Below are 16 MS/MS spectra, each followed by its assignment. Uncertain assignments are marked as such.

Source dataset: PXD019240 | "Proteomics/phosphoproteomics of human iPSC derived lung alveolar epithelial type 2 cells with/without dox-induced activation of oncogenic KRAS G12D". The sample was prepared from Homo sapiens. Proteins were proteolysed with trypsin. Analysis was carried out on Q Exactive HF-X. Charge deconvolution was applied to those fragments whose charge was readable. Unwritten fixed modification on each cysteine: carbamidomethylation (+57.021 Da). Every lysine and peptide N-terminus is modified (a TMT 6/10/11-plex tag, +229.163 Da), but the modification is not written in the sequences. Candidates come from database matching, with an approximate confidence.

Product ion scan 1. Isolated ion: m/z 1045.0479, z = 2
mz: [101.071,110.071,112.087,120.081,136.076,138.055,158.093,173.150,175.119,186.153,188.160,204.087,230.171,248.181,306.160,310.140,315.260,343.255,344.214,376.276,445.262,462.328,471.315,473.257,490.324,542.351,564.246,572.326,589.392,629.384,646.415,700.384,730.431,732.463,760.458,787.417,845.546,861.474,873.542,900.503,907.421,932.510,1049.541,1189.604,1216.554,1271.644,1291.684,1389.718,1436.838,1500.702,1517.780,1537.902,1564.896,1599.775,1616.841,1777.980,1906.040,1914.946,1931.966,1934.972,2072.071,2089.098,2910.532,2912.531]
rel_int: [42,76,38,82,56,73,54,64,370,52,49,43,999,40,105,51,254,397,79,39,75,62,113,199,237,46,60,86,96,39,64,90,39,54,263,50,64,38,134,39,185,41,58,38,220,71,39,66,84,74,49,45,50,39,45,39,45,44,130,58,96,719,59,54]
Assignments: Imm-Q at 101.071; Imm-R-NH3 at 112.087; y1-NH3 at 158.093; y1 at 175.119; cleaved tag at 230.171; b1 at 344.214; a2 at 445.262; b2 at 473.257; b3 at 572.326; b4 at 700.384; b5 at 787.417; b6 at 900.503; y10 at 1189.604; b9 at 1271.644; y12 at 1389.718; y13 at 1517.780; y14 at 1616.841; p at 2089.098
Possible peptides:
1. NEVQSLNQEMASLLQR	95%
Molecular formula: C84[13C]4H150N25[15N]O30S; From protein: Golgin subfamily A member 5 (GOLGA5, Q8TBA6); Observed mass: 2088.081 Da
Probably mixed in: LFVGNLPPDITEEEMR (2+), giving y2 at 306.160; b2 at 490.324; y4 at 564.246; b3 at 589.392; b4 at 646.415; b5 at 760.458; b6 at 873.542; y7 at 907.421; y10 at 1216.554; y13 at 1500.702; y14 at 1599.775

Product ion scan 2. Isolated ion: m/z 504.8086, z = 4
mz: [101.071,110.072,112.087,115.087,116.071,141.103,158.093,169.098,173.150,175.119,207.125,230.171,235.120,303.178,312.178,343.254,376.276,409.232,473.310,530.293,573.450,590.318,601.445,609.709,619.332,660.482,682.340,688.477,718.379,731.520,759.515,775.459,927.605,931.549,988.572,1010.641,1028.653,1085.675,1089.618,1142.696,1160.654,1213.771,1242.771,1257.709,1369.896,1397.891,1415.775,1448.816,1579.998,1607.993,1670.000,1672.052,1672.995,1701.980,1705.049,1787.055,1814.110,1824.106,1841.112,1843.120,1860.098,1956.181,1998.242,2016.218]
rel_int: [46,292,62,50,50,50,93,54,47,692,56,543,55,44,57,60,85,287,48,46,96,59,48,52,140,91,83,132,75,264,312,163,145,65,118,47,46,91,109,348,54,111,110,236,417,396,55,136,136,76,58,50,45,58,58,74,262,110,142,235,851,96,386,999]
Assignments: nothing assigned
Possible peptides: unassigned
Observed mass: 2015.205 Da

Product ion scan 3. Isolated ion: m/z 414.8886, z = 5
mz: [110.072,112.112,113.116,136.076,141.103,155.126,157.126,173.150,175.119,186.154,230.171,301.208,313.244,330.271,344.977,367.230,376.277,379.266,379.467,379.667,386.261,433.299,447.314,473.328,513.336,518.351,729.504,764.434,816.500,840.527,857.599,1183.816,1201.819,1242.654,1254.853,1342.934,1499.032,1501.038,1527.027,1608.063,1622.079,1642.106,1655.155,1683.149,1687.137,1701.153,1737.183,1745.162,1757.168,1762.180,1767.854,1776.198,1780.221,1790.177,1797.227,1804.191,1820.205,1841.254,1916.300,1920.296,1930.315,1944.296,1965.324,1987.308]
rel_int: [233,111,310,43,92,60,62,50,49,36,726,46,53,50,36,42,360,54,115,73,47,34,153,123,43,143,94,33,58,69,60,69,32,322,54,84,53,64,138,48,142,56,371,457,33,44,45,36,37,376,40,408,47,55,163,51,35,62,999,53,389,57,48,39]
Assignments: cleaved tag at 230.171; b1 at 301.208; y1 at 376.277; y2 at 447.314
Possible peptides:
1. AGPKPKKAK	50%
Observed mass: 2069.407 Da

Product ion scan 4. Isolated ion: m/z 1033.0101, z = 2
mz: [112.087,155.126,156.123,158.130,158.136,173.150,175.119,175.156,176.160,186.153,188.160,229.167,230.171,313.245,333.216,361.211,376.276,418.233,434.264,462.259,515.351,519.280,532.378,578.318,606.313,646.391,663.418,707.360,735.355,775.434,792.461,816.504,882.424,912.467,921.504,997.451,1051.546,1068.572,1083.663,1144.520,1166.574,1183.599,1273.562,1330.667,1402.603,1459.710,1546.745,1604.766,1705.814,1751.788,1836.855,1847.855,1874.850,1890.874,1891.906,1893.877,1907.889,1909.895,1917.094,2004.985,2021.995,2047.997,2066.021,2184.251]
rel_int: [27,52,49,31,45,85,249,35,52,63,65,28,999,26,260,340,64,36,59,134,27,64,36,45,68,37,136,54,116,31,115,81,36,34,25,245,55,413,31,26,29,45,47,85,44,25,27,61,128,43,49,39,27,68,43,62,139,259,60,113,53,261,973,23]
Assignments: Imm-R-NH3 at 112.087; y1 at 175.119; cleaved tag at 230.171; a1 at 333.216; b1 at 361.211; a2 at 434.264; b2 at 462.259; y2-NH3 at 515.351; b3 at 519.280; y2 at 532.378; a4 at 578.318; b4 at 606.313; y3-NH3 at 646.391; y3 at 663.418; a5 at 707.360; b5 at 735.355; y4-NH3 at 775.434; y4 at 792.461; b6 at 882.424; y5 at 921.504; b7 at 997.451; y6-NH3 at 1051.546; y6 at 1068.572; b8 at 1144.520; y7-NH3 at 1166.574; y7 at 1183.599; b9 at 1273.562; y8 at 1330.667; b10 at 1402.603; y9 at 1459.710; y10 at 1546.745
Possible peptides:
1. MTGSEFDFEEMKR	99%
Molecular formula: C84[13C]8H143N19[15N]2O28S2; From protein: Rab GDP dissociation inhibitor beta (GDI2, P50395); Observed mass: 2064.006 Da

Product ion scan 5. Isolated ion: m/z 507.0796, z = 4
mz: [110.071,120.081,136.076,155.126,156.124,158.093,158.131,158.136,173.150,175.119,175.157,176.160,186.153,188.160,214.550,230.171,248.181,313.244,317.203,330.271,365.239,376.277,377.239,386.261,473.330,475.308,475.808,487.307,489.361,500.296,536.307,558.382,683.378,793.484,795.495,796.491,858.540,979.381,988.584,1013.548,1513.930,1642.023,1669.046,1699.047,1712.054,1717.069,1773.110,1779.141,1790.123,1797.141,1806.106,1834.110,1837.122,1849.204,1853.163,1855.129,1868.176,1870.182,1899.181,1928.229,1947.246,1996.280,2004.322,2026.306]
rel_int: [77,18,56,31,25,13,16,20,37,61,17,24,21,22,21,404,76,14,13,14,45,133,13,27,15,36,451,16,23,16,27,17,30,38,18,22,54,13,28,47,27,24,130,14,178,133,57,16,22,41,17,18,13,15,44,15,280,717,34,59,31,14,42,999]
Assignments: nothing assigned
Possible peptides: not identified
Observed mass: 2024.289 Da

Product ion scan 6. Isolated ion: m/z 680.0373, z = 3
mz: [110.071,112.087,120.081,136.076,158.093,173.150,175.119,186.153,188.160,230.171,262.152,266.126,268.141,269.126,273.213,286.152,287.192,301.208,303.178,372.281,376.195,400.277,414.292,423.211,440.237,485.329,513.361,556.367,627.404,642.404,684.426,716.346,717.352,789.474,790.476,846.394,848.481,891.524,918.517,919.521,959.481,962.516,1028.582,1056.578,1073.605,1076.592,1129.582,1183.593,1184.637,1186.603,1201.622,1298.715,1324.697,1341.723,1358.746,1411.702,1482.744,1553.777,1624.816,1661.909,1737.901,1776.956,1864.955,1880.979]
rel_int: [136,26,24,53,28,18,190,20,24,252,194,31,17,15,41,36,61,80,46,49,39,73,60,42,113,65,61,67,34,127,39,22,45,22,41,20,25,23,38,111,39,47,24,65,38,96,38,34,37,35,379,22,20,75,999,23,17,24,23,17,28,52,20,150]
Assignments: Imm-R-NH3 at 112.087; Imm-Y at 136.076; y1-NH3 at 158.093; y1 at 175.119; cleaved tag at 230.171; y2 at 262.152; a1 at 273.213; b1 at 301.208; y3 at 376.195; b2 at 414.292; b3 at 485.329; b4 at 556.367; b5 at 627.404; b6 at 684.426; b8 at 962.516
Possible peptides:
1. ALAAAGYDVEKNNSR via the M+1 peak	90%
Molecular formula: C82[13C]8H147N23[15N]2O28; Observed mass: 2037.090 Da (M+1 peak)

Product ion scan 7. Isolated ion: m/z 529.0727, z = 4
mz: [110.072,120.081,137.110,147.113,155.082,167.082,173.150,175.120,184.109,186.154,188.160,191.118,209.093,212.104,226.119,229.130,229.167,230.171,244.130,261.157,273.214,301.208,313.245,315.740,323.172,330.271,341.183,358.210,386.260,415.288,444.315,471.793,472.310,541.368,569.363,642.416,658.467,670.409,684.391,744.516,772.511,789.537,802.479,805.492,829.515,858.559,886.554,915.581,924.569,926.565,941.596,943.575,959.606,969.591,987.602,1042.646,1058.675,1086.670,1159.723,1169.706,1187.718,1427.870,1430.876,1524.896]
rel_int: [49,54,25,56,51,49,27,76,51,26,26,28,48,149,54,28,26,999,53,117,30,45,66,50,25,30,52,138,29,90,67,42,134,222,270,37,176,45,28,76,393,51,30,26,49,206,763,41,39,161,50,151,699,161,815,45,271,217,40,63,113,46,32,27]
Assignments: nothing assigned
Possible peptides: unidentified
Observed mass: 2112.262 Da

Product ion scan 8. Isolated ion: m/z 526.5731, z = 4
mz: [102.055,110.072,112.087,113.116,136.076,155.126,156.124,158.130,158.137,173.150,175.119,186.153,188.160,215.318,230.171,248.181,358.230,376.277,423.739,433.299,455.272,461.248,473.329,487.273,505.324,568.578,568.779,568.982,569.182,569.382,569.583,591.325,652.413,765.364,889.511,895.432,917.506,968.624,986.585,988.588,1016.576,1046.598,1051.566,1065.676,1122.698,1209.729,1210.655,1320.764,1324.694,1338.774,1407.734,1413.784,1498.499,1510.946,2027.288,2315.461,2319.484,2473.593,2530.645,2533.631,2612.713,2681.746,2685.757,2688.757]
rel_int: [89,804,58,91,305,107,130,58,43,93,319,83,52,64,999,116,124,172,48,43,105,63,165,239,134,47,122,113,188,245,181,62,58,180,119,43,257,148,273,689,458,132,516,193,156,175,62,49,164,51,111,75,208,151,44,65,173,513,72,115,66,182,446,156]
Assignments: nothing assigned
Possible peptides: no reliable match
Observed mass: 2102.263 Da

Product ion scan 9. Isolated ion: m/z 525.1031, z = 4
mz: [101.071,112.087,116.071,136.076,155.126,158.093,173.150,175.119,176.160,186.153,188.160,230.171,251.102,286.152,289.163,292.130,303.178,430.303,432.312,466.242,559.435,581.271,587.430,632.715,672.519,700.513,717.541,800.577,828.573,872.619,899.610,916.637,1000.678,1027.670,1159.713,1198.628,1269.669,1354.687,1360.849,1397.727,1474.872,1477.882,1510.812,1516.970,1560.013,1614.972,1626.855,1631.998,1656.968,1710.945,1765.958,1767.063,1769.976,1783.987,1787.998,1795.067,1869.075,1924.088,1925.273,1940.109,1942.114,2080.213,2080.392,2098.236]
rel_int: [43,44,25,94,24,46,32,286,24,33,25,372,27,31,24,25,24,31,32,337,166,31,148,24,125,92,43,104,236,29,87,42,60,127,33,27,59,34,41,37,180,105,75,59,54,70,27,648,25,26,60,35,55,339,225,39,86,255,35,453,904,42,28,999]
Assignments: nothing assigned
Possible peptides: no reliable match
Observed mass: 2096.383 Da

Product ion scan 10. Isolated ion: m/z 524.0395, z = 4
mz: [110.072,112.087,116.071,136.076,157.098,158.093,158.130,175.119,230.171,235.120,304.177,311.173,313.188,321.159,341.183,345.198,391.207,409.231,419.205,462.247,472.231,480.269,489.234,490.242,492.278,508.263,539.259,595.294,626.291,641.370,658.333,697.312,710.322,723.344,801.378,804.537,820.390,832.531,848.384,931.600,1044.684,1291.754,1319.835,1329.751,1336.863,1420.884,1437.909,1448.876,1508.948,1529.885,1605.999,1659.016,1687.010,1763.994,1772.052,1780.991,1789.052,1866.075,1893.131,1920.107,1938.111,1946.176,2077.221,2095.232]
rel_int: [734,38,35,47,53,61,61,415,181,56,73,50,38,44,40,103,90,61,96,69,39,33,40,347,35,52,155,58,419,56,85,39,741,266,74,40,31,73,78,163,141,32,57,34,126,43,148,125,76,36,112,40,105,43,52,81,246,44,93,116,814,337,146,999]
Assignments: Imm-H at 110.072; Imm-R-NH3 at 112.087; y1-NH3 at 158.093; y1 at 175.119; cleaved tag at 230.171; y7 at 697.312; a4 at 804.537; b4 at 832.531; b5 at 931.600; b6 at 1044.684
Possible peptides:
1. SKSAVLHSQSSSSSSR	80%
Observed mass: 2092.129 Da

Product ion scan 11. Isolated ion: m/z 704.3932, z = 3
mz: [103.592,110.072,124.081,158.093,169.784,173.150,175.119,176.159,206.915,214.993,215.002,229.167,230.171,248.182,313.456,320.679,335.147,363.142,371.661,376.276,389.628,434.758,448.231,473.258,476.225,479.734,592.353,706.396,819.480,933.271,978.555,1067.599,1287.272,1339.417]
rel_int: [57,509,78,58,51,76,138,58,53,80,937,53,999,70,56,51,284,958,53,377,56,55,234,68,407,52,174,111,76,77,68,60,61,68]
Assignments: nothing assigned
Possible peptides: none found
Observed mass: 2110.158 Da

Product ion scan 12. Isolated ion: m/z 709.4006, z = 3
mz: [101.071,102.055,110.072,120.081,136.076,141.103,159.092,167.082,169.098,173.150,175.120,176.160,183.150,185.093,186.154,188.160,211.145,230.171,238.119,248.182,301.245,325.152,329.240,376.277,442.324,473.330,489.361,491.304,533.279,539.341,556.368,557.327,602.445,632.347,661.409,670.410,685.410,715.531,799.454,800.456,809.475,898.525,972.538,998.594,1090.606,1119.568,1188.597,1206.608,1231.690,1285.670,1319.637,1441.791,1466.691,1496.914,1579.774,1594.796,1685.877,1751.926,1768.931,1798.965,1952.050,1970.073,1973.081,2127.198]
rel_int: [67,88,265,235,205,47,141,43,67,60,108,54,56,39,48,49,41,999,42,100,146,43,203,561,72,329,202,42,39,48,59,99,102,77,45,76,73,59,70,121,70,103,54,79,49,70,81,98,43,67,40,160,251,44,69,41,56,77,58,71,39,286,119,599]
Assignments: nothing assigned
Possible peptides: unidentified
Observed mass: 2125.180 Da

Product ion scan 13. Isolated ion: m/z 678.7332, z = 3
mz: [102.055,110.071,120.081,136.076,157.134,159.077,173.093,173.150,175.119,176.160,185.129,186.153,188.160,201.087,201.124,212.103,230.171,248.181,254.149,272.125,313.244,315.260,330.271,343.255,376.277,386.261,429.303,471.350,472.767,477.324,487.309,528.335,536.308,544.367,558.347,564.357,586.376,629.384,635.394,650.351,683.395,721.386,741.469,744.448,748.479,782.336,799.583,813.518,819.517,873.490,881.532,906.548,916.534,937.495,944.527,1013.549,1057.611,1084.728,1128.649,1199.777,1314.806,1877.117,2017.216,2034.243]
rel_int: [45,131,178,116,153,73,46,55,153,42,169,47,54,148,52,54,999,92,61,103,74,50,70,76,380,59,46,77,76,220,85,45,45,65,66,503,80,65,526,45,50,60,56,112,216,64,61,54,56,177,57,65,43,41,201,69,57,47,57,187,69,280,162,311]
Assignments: nothing assigned
Possible peptides: no peptide assigned
Observed mass: 2033.178 Da

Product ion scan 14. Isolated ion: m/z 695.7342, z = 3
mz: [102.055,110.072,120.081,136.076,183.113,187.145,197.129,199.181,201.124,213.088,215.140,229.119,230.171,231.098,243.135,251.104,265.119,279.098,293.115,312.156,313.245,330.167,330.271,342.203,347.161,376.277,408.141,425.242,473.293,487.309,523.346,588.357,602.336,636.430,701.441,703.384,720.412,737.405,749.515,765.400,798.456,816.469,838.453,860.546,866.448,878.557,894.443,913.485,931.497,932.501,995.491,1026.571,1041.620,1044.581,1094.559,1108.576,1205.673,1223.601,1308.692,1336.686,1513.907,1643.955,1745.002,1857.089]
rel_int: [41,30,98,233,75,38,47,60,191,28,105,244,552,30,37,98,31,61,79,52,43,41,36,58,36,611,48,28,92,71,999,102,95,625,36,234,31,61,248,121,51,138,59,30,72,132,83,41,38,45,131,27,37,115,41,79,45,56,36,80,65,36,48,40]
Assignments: nothing assigned
Possible peptides: no confident match
Observed mass: 2084.181 Da

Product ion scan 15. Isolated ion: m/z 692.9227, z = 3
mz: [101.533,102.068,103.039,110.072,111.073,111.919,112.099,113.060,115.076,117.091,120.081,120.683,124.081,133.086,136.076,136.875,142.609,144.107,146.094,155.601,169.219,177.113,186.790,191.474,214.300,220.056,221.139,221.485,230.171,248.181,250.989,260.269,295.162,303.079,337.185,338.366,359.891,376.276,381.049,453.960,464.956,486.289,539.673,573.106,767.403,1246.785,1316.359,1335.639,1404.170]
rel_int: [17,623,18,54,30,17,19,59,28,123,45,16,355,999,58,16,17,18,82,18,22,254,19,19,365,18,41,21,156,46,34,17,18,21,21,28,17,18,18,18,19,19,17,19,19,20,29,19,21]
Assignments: nothing assigned
Possible peptides: unidentified
Observed mass: 2075.746 Da

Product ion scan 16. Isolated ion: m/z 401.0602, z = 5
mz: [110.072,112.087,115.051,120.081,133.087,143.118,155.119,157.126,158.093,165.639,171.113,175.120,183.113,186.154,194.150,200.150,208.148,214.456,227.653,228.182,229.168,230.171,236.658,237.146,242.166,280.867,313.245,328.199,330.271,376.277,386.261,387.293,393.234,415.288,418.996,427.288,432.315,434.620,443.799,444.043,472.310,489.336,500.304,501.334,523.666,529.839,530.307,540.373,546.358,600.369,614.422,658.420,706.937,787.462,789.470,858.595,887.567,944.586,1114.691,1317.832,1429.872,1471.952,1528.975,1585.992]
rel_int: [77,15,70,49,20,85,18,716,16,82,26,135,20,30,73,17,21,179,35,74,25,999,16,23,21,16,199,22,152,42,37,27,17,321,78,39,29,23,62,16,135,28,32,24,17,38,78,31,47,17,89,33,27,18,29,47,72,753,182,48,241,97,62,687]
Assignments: nothing assigned
Possible peptides: unassigned
Observed mass: 2000.265 Da